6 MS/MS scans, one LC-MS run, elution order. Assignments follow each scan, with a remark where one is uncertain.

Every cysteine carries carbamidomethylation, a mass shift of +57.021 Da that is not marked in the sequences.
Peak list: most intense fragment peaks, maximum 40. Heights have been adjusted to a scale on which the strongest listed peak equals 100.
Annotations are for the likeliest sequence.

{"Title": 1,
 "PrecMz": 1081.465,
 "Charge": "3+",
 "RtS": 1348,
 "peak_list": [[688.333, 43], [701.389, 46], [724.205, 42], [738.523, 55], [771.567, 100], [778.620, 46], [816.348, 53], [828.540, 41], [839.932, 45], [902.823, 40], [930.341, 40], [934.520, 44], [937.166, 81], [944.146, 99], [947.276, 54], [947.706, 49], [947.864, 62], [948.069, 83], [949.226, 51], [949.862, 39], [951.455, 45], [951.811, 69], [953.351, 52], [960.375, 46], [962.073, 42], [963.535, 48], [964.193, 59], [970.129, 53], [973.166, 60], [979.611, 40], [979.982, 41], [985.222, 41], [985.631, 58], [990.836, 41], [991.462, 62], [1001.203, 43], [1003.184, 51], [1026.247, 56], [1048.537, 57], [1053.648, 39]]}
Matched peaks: nothing assigned
Best candidate: no reliable match

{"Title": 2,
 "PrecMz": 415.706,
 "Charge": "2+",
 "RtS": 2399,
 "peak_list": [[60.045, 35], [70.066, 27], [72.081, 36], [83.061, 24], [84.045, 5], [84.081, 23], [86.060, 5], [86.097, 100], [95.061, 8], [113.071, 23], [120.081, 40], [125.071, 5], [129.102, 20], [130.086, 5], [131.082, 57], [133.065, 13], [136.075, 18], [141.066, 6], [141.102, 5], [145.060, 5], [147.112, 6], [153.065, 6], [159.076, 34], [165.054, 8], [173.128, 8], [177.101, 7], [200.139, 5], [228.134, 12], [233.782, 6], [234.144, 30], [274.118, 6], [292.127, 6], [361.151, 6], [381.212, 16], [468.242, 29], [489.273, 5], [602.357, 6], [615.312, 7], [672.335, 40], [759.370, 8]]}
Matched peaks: 60.05 [imm S], 84.08 [imm K-17], 120.08 [imm F], 129.10 [y1-18], 130.09 [y1-17], 131.08 [a2], 136.08 [imm Y], 141.07 [b2-18], 147.11 [y1], 159.08 [b2], 234.14 [y2], 292.13 [int GYA], 361.15 [b4-18], 381.21 [y3], 615.31 [y5], 672.34 [y6], 759.37 [y7]
Best candidate: ASGYAFSK (confidence 99%)
PTMs: none; Elemental formula: C38H55N9O12; Theoretical neutral mass: 829.3970 Da; Bond coverage: 6 of 7; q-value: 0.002; From protein: Ighg protein (Ighg, Q8R3H6)

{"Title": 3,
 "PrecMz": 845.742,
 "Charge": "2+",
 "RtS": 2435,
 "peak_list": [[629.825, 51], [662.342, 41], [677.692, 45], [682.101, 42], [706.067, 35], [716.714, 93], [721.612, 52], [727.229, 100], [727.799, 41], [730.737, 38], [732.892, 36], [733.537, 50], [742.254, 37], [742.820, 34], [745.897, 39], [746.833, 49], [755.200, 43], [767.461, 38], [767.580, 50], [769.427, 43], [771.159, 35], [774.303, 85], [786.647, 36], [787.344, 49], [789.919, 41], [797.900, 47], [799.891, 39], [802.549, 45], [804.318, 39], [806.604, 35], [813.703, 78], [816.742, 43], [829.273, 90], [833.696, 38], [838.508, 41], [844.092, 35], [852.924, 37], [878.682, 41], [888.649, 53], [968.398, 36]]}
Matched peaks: nothing assigned
Best candidate: no reliable match

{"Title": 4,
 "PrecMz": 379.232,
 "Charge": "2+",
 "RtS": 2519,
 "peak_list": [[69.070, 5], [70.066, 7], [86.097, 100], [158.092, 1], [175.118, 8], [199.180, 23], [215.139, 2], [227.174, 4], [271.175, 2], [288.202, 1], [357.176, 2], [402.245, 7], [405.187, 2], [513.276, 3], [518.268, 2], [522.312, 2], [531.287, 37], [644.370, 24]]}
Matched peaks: 86.10 [imm L/I], 158.09 [y1-17], 175.12 [y1], 199.18 [a2], 227.17 [b2], 271.18 [y2-17], 288.20 [y2], 357.18 [int LGAD], 513.28 [y5-18], 531.29 [y5], 644.37 [y6]
Best candidate: ILGADLR (confidence 35%) or IIGADLR (confidence 35%) or none of these (confidence 30%)
I/L variants: identical fragment masses.

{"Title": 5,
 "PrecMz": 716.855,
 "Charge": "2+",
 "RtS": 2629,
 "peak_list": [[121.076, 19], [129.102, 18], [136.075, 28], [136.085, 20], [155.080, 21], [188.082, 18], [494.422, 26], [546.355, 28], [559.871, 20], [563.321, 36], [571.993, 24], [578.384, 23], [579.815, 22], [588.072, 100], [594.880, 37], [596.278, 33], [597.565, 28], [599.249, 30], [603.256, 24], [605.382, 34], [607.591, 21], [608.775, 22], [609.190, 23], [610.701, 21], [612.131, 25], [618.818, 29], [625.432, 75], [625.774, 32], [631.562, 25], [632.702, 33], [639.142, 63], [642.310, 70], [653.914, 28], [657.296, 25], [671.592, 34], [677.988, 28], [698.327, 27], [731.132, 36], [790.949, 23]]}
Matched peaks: nothing assigned
Best candidate: unknown

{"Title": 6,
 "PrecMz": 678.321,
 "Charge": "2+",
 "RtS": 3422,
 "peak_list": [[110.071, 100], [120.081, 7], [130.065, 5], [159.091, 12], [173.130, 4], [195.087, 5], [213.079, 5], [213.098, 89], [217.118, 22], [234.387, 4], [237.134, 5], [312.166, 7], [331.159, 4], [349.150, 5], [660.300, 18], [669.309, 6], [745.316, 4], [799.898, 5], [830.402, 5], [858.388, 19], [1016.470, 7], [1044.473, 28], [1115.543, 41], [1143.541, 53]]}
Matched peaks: nothing assigned
Best candidate: unassigned

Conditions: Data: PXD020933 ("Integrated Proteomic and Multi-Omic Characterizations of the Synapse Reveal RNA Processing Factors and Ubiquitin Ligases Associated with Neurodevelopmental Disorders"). Species in the dataset: Homo sapiens and Mus musculus. The sample was digested using trypsin. Instrument: Q Exactive (fragmentation by HCD).